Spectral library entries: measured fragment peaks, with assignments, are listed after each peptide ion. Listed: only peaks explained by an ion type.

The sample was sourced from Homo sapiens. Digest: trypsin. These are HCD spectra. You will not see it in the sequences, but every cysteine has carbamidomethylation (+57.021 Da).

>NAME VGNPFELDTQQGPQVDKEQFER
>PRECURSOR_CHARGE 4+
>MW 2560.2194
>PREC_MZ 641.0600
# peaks
1050.524 (209) [y8]
951.454 (311) [y7]
836.427 (338) [y6]
764.364 (118) [y19^3]
740.366 (127) [b7-17]
722.352 (239) [y12-17^2]
708.336 (189) [y5]
666.834 (207) [y11^2]
644.306 (175) [b6]
638.319 (113) [y10^2]
602.292 (120) [y15^3]
581.283 (116) [y9-17^2]
579.289 (210) [y4]
498.235 (155) [b5-17]
440.216 (114) [PQVD internal]
374.171 (192) [PFE internal]
283.141 (177) [QGP internal]
271.141 (130) [b3]
226.119 (278) [y3^2]
175.119 (573) [y1]
129.103 (1000) [a2]
120.081 (731) [imm. F]
Reliability: 0.99

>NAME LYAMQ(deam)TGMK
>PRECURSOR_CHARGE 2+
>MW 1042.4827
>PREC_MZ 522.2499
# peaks
930.416 (305) [y8]
767.346 (1000) [y7]
749.329 (31) [b7-17]
696.309 (220) [y6]
565.269 (89) [y5]
547.260 (62) [y5-18]
436.223 (223) [y4]
348.191 (70) [b3]
335.175 (125) [y3]
277.155 (293) [b2]
261.090 (18) [MQ(deam) internal]
249.160 (909) [a2]
235.109 (18) [YA internal]
207.113 (61) [YA-28 internal]
147.113 (136) [y1]
136.076 (807) [imm. Y]
130.086 (31) [y1-17]
129.102 (118) [y1-18]
Reliability: 0.99

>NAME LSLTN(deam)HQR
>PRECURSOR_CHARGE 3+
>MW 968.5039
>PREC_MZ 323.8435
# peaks
656.311 (766) [y5]
639.289 (32) [y5-17]
638.300 (85) [y5-18]
555.263 (474) [y4]
538.239 (32) [y4-17]
537.252 (30) [y4-18]
440.236 (406) [y3]
428.717 (80) [y7^2]
423.209 (12) [y3-17]
419.711 (93) [y7-18^2]
385.201 (85) [y6^2]
376.195 (32) [y6-18^2]
328.659 (233) [y5^2]
319.654 (180) [y5-18^2]
303.177 (132) [y2]
302.170 (25) [SLT internal]
286.151 (16) [y2-17]
278.136 (117) [y4^2]
269.621 (23) [y4-17^2]
220.622 (131) [y3^2]
215.139 (37) [LT internal]
201.124 (285) [b2]
197.128 (11) [LT-18 internal]
187.144 (88) [LT-28 internal]
183.113 (34) [b2-18]
175.119 (114) [y1]
173.129 (1000) [a2]
110.072 (58) [imm. H]
Reliability: 0.99